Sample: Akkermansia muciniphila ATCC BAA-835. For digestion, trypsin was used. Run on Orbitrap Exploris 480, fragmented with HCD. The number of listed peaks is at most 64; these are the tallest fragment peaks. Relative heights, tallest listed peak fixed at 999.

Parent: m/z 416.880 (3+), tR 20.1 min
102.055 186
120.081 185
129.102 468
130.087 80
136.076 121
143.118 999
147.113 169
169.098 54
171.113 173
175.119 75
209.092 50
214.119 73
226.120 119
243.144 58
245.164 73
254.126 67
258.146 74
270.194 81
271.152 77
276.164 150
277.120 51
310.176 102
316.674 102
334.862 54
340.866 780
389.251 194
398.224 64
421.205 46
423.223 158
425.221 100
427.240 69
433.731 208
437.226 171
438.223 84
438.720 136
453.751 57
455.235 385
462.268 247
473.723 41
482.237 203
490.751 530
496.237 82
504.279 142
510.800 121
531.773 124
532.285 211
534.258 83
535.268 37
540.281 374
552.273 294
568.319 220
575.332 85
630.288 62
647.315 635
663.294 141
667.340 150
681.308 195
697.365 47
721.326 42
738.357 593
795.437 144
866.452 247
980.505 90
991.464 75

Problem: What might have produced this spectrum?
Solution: NRPSLEEFEK
Probability correct: 99%

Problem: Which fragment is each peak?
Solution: y1 +K (147.113) | y3 +FE (423.223) | y5 +EE (681.308) | b2 +NR (271.152) | b4 +PS (455.235) | b5 +L (568.319) | b6 +E (697.365) | y1-H2O (129.102) | y1-NH3 (130.087) | y2-H2O (258.146) | y4-H2O (534.258) | y5-H2O (663.294) | b2-NH3 (254.126) | b4-H2O (437.226) | a4 (427.240) | E immonium (102.055) | F immonium (120.081)
Another precursor seems to contribute: RLFDDPKKYDLTR/4 at m/z 417.48, with y1 (175.119) | b2 (270.194) | y2 (276.164) | y3 (389.251) | y4 (504.279) | b4 (532.285) | b5 (647.315) | y5 (667.340) | y6 (795.437)